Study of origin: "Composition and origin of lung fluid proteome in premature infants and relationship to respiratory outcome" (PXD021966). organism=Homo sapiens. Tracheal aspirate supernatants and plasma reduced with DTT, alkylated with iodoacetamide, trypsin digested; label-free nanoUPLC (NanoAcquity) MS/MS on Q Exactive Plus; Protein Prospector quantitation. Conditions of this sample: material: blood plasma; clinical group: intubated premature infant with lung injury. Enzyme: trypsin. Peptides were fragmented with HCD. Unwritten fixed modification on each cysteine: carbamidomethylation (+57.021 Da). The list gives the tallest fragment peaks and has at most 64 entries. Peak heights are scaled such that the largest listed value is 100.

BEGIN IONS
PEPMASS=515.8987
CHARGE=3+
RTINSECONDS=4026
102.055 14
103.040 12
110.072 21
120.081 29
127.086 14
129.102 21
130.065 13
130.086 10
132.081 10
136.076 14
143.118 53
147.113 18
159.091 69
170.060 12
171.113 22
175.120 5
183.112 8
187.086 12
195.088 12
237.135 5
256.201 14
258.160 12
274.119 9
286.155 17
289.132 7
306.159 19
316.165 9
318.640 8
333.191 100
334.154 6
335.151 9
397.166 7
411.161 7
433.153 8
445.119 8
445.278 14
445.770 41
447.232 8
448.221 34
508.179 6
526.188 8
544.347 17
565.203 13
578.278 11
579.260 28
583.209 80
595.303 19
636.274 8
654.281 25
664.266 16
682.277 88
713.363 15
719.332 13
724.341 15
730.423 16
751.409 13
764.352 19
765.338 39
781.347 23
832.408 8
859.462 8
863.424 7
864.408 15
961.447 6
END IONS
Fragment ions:
- 110.07: Imm-H
- 129.10: y1-H2O+
- 130.09: y1-NH3+
- 147.11: y1+
- 159.09: Imm-W
- 195.09: b2+
- 258.16: int VW-CO
- 286.16: int VW
- 316.17: y2-NH3+
- 333.19: y2+
- 411.16: b4+
- 433.15: int WMN[Deamidated]
- 448.22: y3+
- 508.18: b5-H2O+
- 526.19: b5+
- 565.20: b6-H2O+
- 579.26: y4+
- 583.21: b6+
- 654.28: a7+
- 664.27: b7-H2O+
- 682.28: b7+
- 765.34: y5+
- 781.35: b8+
- 864.41: y6+
Leading candidate: HGTDDGVVWMN[Deamidated]WK (99%)
Molecular formula: C69H96N18O21S
Calculated monoisotopic mass: 1544.6718 Da
Explained intensity: 55%
Taxon: Homo sapiens
Neutral mass: 1544.674 Da